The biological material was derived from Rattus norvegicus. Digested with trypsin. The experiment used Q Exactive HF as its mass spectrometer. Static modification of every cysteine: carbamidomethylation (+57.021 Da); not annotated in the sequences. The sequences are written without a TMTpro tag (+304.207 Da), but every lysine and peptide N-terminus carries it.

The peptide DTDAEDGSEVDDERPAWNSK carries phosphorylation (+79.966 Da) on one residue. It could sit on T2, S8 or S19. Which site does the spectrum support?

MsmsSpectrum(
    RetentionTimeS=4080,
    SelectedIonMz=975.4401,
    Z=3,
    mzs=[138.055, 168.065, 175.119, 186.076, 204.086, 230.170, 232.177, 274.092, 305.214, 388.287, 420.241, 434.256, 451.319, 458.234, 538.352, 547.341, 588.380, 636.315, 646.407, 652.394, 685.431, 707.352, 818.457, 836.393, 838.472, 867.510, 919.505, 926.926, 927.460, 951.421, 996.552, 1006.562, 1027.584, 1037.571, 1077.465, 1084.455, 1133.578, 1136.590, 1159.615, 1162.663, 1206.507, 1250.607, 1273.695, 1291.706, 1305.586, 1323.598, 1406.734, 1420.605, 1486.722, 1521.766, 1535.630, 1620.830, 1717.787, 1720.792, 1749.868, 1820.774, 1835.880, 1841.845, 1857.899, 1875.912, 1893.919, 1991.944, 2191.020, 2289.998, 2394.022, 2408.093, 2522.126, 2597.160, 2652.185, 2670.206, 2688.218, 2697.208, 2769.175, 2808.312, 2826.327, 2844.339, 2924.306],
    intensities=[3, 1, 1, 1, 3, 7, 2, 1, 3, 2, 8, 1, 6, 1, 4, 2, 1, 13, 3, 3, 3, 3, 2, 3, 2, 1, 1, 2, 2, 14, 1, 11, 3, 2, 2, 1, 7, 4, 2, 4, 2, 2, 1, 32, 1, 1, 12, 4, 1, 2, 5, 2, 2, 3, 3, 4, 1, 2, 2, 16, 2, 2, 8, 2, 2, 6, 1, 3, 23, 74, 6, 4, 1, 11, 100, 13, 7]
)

The residue carrying it is S8: DTDAEDGS(+79.97)EVDDERPAWNSK. b3 at 636.315, b5 at 836.393 and b6 at 951.421 can be explained by S8 but not by T2. There is a fit between y6 at 1006.562, y8 at 1291.706 and y9 at 1406.734 and S8, and none between y6 at 1006.562, y8 at 1291.706 and y9 at 1406.734 and S19.

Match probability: 0.99
Identified fragments:
305.214 intact tag
420.241 b1
451.319 y1
538.352 y2
636.315 b3
652.394 y3
707.352 b4
836.393 b5
838.472 y4
951.421 b6
1006.562 y6
1077.465 b8-98
1162.663 y7
1206.507 b9-98
1273.695 y8-18
1291.706 y8
1305.586 b10-98
1406.734 y9
1420.605 b11-98
1521.766 y10
1535.630 b12-98
1620.830 y11
1749.868 y12
1820.774 b14-98
1875.912 y14-98
2191.020 y17-98
2924.306 prec